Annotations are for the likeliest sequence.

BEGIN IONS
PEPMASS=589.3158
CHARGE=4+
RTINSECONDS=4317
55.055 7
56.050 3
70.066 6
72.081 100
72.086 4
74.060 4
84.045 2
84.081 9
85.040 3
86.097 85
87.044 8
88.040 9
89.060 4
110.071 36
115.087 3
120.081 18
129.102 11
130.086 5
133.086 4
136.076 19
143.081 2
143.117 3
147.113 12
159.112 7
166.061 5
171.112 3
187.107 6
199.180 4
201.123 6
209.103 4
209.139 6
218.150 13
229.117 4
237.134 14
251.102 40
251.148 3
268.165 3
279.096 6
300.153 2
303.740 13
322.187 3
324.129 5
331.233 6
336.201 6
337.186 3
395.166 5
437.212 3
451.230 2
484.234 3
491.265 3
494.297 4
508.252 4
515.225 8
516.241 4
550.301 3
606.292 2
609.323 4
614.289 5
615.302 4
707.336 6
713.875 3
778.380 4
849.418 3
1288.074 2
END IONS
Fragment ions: y1 (147.11); y1++ (74.06); y2 (218.15); y3 (331.23); y4 (494.30); y5 (609.32); b2 (279.10); b4 (515.23); b5 (614.29); y1-H2O (129.10); y1-NH3 (130.09); y2-NH3 (201.12); a1 (88.04); a2 (251.10); internal AH (209.10); internal VH-CO (209.14); internal DL (229.12); internal VH (237.13); internal HI (251.15); internal DLA (300.15); internal AHI (322.19); internal DAH (324.13); internal VHV (336.20); internal ADAH (395.17); internal DAHI (437.21); internal HVVD (451.23); immonium V (72.08); immonium K-NH3 (84.08); immonium L/I (86.10); immonium H (110.07); immonium Y (136.08)
Candidates:
- DYVHVVDLADAHILALDYLAK (prob. 90%)
Modified residues: none | Formula: C109H168N26O32 | Calculated monoisotopic mass: 2353.2318 Da | Explained intensity: 74% | Species: Fructobacillus tropaeoli | Measured neutral mass: 2353.234 Da | Order not fixed by the main ion series: D1-Y2, V3-H4, V6-L16

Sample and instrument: Organism: Fructobacillus tropaeoli. Experimental condition: strain: CRL 2034; material: cell-free extract; medium: MRSf; time: 24 h growth; extract: size-exclusion chromatography selenium peak fraction, trypsin digest. Peptides were produced with trypsin as the protease. The instrument in this experiment was Q Exactive HF; ions were fragmented by HCD.